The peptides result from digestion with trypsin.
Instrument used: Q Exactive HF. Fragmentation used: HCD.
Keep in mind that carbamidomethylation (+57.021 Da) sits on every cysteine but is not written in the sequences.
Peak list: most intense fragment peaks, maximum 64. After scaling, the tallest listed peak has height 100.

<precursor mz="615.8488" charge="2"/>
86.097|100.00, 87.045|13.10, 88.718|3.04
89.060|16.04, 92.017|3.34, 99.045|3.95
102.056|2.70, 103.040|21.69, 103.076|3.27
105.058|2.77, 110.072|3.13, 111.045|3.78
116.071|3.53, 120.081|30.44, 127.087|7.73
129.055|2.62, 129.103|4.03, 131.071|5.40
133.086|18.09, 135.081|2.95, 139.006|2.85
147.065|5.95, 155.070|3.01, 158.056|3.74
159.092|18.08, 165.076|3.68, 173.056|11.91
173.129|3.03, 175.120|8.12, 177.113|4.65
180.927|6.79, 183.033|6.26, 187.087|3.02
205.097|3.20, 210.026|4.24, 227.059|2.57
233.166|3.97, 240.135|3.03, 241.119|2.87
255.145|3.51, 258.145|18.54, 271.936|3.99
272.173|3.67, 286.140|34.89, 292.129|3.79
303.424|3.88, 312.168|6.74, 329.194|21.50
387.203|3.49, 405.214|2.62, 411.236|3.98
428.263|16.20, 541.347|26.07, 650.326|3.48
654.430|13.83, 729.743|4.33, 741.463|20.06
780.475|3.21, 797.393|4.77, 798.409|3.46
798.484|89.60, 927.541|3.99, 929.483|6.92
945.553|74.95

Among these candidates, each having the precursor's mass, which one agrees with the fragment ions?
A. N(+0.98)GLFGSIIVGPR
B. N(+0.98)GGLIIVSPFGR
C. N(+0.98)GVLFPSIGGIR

A, sequence N(+0.98)GLFGSIIVGPR. Count of matched b and y ions: 11 for A, 2 for B and 2 for C.

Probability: 0.98
Peak labels: [(86.10, "imm L/I"), (798.48, "y8"), (945.55, "y9"), (286.14, "b3"), (120.08, "imm F"), (541.35, "y5"), (329.19, "y3"), (741.46, "y7"), (258.15, "a3"), (428.26, "y4"), (654.43, "y6"), (173.06, "b2"), (175.12, "y1"), (312.17, "y3-NH3"), (927.54, "y9-H2O"), (411.24, "y4-NH3"), (292.13, "int. FGS"), (272.17, "y2"), (255.15, "y2-NH3"), (780.48, "y8-H2O"), (205.10, "int. FG"), (405.21, "int. LFGS")]